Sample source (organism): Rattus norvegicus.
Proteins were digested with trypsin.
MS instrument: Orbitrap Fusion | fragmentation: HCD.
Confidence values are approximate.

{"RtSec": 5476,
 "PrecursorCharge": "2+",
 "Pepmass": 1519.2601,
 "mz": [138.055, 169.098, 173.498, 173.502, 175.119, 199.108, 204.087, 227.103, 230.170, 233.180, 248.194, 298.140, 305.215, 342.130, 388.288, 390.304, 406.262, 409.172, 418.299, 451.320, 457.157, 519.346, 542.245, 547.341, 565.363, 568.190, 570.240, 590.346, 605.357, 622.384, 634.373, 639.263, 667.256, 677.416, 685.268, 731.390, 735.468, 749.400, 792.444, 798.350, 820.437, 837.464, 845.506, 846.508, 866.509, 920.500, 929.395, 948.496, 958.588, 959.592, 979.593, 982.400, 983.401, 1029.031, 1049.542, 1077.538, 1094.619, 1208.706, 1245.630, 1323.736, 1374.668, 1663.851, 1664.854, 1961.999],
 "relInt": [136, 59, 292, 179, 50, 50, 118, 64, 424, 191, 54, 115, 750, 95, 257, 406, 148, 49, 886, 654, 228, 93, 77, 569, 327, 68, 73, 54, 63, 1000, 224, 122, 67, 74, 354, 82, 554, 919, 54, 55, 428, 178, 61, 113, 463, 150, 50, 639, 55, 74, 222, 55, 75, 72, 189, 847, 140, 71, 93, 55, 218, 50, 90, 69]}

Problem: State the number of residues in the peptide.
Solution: 22 amino acid residues.

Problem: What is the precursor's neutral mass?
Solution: The expression (m/z − 1.00728) × 2 evaluates to 3036.506 Da.

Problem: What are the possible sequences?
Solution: (tmtpro)-IESDAQEPAEPEDDLDIMLGNK(tmtpro) 0.99

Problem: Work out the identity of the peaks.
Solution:
| m/z | ion |
|---|---|
| 622.384 | y3 |
| 749.400 | b4 |
| 418.299 | b1 |
| 1077.538 | b7 |
| 305.215 | intact tag |
| 451.320 | y1 |
| 948.496 | b6 |
| 547.341 | b2 |
| 735.468 | y4 |
| 866.509 | y5 |
| 820.437 | b5 |
| 390.304 | a1 |
| 685.268 | int PEDDLD |
| 565.363 | y2 |
| 457.157 | int PEDD |
| 634.373 | b3 |
| 979.593 | y6 |
| 1374.668 | b10 |
| 1049.542 | a7 |
| 920.500 | a6 |
| 1094.619 | y7 |
| 639.263 | int PAEPED |
| 298.140 | int EPA |
| 342.130 | int PED |
| 519.346 | a2 |
| 1245.630 | b9 |
| 1664.854 | y12+i |
| 731.390 | b4-H2O |
| 570.240 | int PEDDL |
| 227.103 | int EP |
| 605.357 | y3-NH3 |
| 169.098 | int PA |
| 792.444 | a5 |
| 199.108 | int EP-CO |
| 1663.851 | y12 |

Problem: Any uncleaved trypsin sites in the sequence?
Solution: Missed sites: 0.

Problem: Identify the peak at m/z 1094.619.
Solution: Assignment for m/z 1094.619: y7, i.e. the last 7 residues (DIMLGNK), charge 1+.